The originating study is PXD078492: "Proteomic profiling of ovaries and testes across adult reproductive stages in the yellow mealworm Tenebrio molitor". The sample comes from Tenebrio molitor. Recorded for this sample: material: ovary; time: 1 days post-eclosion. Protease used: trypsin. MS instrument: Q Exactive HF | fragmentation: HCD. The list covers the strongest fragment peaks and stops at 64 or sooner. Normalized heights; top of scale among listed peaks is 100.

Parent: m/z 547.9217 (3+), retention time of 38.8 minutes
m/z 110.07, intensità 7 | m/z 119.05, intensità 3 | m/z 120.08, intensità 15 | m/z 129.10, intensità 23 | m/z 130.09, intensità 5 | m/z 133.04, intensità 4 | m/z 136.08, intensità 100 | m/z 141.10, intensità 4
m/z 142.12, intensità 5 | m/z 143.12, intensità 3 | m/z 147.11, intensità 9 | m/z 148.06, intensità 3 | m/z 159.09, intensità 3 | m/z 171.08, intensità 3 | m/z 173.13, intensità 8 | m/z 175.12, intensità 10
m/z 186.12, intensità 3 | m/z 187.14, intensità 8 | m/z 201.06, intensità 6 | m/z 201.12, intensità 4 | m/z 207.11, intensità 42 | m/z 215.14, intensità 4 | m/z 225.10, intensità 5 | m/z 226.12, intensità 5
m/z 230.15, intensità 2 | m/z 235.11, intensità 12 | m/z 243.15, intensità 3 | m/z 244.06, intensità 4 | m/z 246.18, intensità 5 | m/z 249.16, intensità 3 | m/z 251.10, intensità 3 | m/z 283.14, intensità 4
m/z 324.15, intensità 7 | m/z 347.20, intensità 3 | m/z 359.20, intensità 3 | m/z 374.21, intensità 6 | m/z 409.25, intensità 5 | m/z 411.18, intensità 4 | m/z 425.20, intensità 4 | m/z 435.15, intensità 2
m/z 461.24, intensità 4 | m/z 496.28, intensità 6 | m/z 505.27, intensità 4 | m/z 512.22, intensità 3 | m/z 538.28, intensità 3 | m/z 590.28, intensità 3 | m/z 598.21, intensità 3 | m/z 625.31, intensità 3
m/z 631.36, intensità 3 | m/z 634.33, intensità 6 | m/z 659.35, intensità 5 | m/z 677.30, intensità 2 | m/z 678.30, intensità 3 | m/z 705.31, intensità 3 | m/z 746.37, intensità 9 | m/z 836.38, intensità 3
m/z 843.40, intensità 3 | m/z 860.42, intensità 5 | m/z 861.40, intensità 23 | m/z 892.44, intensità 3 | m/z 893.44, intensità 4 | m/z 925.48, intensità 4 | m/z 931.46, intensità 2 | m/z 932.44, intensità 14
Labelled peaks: {"y(1)": 148.06, "y(3)": 347.20, "y(4)": 461.24, "y(5)": 590.28, "y(6)": 705.31, "b(2)": 215.14, "b(4)": 538.28, "b(5)": 625.31, "a(2)": 187.14, "imm H": 110.07, "imm W": 159.09}
First choice: LTWHSPTNDENKAE (strong)
Modifications: none | Elemental formula: C70H104N20O26 | Calculated monoisotopic mass: 1640.7431 Da | Error: +0.1 ppm | Bonds covered: 8 of 13 | Source protein: Chromo domain-containing protein (GEV33_008846, A0A8J6HGG3) | Position in protein: 162-175 | Species: Tenebrio molitor